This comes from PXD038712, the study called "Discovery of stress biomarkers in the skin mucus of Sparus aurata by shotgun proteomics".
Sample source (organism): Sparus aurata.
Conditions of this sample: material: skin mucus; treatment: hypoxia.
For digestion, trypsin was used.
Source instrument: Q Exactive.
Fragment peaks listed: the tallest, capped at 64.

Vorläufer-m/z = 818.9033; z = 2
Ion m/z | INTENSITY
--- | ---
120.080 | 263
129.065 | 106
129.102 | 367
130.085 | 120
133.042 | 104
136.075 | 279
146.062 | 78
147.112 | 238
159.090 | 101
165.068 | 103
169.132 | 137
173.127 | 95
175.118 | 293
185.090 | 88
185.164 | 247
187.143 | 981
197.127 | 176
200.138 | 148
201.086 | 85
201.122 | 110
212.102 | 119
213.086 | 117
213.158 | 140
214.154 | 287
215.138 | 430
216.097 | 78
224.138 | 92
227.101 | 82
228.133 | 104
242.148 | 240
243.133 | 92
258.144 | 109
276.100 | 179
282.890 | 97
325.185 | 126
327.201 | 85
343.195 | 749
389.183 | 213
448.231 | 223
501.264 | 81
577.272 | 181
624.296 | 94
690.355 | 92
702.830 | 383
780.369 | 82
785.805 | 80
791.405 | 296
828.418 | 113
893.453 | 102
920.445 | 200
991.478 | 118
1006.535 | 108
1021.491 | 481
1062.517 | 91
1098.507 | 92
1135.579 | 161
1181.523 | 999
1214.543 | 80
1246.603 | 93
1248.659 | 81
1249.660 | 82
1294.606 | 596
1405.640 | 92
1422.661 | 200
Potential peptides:
1. TIQIC[Carbamidomethyl]TETLEC[Carbamidomethyl]LR (prob. 0.99)
Modified residues: carbamidomethylation on C5 and carbamidomethylation on C11; Calculated monoisotopic mass: 1635.7960 Da; Error: -2.4 ppm; Explained intensity: 57%; Cleavages seen: 10 of 12; Taxon: Sparus aurata; Order taken from the database: T1-I2, C11-L12
Interpreted peaks:
imm(C(cam)) 133.042
y1 175.118
a2 187.143
b2-H2O 197.127
internal IQ-CO 214.154
b2 215.138
internal IQ 242.148
internal LE 243.133
b3-H2O 325.185
b3 343.195
y3 448.231
y4 577.272
y5 690.355
y11-H2O^2 702.830
y6 791.405
y7 920.445
y8 1021.491
y9 1181.523
y10 1294.606
y11-NH3 1405.640
y11 1422.661
Likely co-fragmented peptide: M[Oxidation]QLLEIITTDQTSK, 2+, precursor 818.93. Ions: y1 147.112, b2 276.100, b3 389.183, y7 780.369, y8 893.453, y9 1006.535, y10 1135.579, y11 1248.659